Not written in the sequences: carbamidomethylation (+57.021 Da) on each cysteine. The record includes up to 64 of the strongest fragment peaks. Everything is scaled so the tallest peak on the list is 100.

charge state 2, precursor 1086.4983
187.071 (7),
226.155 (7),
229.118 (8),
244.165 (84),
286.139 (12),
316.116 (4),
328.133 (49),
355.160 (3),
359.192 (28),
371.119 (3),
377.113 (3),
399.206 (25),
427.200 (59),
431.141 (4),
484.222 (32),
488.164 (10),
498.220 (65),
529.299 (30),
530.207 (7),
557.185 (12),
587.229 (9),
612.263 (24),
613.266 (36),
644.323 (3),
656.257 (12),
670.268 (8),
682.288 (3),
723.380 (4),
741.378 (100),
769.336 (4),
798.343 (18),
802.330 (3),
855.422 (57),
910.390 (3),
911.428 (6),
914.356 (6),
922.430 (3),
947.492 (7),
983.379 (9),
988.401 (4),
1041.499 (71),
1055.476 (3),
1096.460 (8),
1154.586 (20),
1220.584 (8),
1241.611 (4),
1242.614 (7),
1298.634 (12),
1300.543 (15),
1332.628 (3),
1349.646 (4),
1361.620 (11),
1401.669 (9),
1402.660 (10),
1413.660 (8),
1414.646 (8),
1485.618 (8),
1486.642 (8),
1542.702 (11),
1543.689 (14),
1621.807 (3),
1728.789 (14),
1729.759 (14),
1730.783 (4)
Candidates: {"[Acetyl]-CIAVGESDGSIWNPDGIDPK": "high, 98%"}
PTMs: acetylation on the N-terminus | Molecular formula: C93H142N24O34S | Calculated monoisotopic mass: 2170.9841 Da | Precursor mass error: -0.9 ppm | Stretches of unproven order: C1-S7, G16-I17, P19-K20
Fragment matches:
mz,ion
187.071,GE internal
226.155,y2-H2O
229.118,ID internal
244.165,y2
286.139,VGE internal
359.192,y3
498.220,PDGID internal
529.299,y5
644.323,y6
741.378,y7
855.422,y8
1041.499,y9
1154.586,y10
1241.611,y11
1298.634,y12
1413.660,y13

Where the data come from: The sample was taken from Homo sapiens. Experimental condition: run type: fraction series; strain: Hep3B; material: cells; health: hepatocellular carcinoma; method: Q Exactive, data-dependent LC-MS/MS; fraction: fraction 5. Fragmentation: HCD.